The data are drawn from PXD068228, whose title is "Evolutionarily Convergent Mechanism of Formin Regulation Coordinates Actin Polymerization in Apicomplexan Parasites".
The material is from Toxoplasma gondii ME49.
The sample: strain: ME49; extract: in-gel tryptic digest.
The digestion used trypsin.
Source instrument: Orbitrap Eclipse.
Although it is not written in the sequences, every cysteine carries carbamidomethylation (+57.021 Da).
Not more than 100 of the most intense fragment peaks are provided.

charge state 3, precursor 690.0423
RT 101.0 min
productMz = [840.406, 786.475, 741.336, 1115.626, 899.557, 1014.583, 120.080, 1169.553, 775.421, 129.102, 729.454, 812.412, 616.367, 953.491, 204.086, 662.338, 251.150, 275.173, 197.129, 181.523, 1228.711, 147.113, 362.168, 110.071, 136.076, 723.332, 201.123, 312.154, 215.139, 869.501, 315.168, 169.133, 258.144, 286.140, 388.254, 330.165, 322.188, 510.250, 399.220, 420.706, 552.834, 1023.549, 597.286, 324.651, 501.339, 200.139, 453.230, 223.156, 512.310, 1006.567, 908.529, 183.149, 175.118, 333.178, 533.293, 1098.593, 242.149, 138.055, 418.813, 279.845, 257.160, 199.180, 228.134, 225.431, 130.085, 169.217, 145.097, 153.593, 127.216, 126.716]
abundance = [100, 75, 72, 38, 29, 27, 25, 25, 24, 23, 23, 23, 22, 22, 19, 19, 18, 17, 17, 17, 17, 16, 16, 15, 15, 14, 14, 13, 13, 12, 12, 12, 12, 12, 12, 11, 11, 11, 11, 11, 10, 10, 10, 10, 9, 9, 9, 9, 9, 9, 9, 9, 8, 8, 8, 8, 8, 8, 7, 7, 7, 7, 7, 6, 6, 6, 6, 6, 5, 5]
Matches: {"HLAMGSSGVLTDLGLDLLQK": 0.99}
Molecular formula: C90H154N24O29S | Theoretical neutral mass: 2067.1034 Da | Matched intensity: 69% | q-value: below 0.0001 | Protein's organism: Toxoplasma gondii | Residues whose order the peaks leave open: H1-L2, S7-G8
Explained peaks:
* 110.071 = Imm-H
* 129.102 = y1-H2O
* 130.085 = y1-NH3
* 147.113 = y1
* 197.129 = internal LT-H2O
* 215.139 = internal LT
* 223.156 = a2
* 242.149 = internal LQ
* 251.150 = b2
* 257.160 = y2-H2O
* 258.144 = y2-NH3
* 275.173 = y2
* 286.140 = internal DLG
* 312.154 = internal LTD-H2O
* 322.188 = b3
* 330.165 = internal LTD
* 362.168 = b8-H2O²⁺
* 388.254 = y3
* 420.706 = b9²⁺
* 453.230 = b4
* 501.339 = y4
* 510.250 = b5
* 597.286 = b6
* 616.367 = y5
* 723.332 = b8-H2O
* 729.454 = y6
* 741.336 = b8
* 786.475 = y7
* 812.412 = a9
* 840.406 = b9
* 899.557 = y8
* 953.491 = b10
* 1014.583 = y9
* 1098.593 = y10-NH3
* 1115.626 = y10
* 1169.553 = b12
* 1228.711 = y11